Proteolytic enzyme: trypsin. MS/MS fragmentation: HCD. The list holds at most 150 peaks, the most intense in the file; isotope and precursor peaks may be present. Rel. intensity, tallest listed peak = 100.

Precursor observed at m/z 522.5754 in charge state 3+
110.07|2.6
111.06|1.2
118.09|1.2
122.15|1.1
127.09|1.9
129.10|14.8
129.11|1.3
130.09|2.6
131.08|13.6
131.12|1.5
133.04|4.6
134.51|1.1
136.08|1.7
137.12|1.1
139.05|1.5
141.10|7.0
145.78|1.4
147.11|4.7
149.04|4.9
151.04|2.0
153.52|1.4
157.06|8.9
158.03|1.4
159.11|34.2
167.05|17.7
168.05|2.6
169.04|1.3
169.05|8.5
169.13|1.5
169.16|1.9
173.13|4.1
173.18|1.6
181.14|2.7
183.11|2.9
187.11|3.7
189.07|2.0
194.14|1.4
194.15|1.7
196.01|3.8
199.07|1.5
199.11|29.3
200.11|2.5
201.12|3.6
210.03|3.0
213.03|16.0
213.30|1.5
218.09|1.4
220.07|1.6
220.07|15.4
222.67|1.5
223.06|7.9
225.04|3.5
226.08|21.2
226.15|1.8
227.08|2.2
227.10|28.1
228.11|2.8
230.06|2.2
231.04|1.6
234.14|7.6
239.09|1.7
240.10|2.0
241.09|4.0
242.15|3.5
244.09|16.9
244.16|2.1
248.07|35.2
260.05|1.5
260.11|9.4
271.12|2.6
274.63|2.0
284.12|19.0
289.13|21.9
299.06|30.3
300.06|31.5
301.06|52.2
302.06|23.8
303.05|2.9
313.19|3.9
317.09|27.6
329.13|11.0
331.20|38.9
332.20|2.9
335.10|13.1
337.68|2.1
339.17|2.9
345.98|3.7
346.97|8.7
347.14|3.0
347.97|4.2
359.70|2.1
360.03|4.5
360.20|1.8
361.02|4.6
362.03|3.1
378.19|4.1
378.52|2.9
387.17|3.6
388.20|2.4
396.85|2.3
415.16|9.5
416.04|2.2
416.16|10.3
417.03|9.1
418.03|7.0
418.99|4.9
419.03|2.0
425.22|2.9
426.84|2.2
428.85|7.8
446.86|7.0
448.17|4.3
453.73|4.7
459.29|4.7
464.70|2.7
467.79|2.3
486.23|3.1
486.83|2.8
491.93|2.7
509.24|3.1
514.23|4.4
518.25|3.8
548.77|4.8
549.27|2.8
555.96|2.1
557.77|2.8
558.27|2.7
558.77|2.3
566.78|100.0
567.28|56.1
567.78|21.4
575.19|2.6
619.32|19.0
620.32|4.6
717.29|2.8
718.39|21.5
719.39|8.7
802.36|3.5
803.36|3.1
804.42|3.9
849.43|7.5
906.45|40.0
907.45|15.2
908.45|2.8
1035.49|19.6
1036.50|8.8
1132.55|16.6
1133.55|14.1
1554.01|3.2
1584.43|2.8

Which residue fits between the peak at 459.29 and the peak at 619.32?
Gap 160.03: cysteine (C) with carbamidomethylation, residue mass 160.03.

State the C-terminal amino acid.
K, that is, lysine.

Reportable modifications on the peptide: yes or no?
Yes. The peptide carries the following: carbamidomethylation on C2 and carbamidomethylation on C10.

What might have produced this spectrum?
SC(+57.02)SVPEGMVC(+57.02)KPSK
Conf.: 99%

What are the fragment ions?
566.78 [y10++]; 567.28 [y10++ iso1]; 906.45 [y8]; 331.20 [y3]; 248.07 [b2]; 159.11 [int SV-CO]; 199.11 [int PE-CO]; 227.10 [int PE]; 317.09 [b3-H2O]; 289.13 [int C(+57.02)K]; 718.39 [y6]; 567.78 [y10++ iso2]; 1035.49 [y9]; 284.12 [int PEG]; 619.32 [y5]; 1132.55 [y10]; 220.07 [a2]; 907.45 [y8 iso1]; 129.10 [y1-H2O]; 1133.55 [y10 iso1]; 335.10 [b3]; 329.13 [int C(+57.02)SV-H2O]; 416.16 [b4-H2O]; 415.16 [int PEGM]; 260.11 [int VC(+57.02)]; 1036.50 [y9 iso1]; 719.39 [y6 iso1]; 234.14 [y2]; 849.43 [y7]; 147.11 [y1]; 453.73 [y8++]; 459.29 [y4]; 620.32 [y5 iso1]; 133.04 [imm(C(cam))]; 514.23 [int PEGMV]; 448.17 [int GMVC(+57.02)]; 313.19 [y3-H2O]; 518.25 [y9++]; 187.11 [int SV]; 509.24 [y9-H2O++]; 347.14 [int C(+57.02)SV]; 332.20 [y3 iso1]; 425.22 [y7++]; 557.77 [y10-H2O++]; 228.11 [int PE iso1]; 717.29 [b7]; 558.27 [y10-H2O++ iso1]; 130.09 [y1-NH3]; 200.11 [int PE-CO iso1]; 388.20 [int VC(+57.02)K]; 558.77 [y10-H2O++ iso2]; 230.06 [b2-H2O]; 359.70 [y6++]; 189.07 [int GM]; 226.15 [int KP]; 360.20 [y6++ iso1]

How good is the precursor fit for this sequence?
The theoretical value, m/z 522.5755, yields a relative error of -0.3 ppm.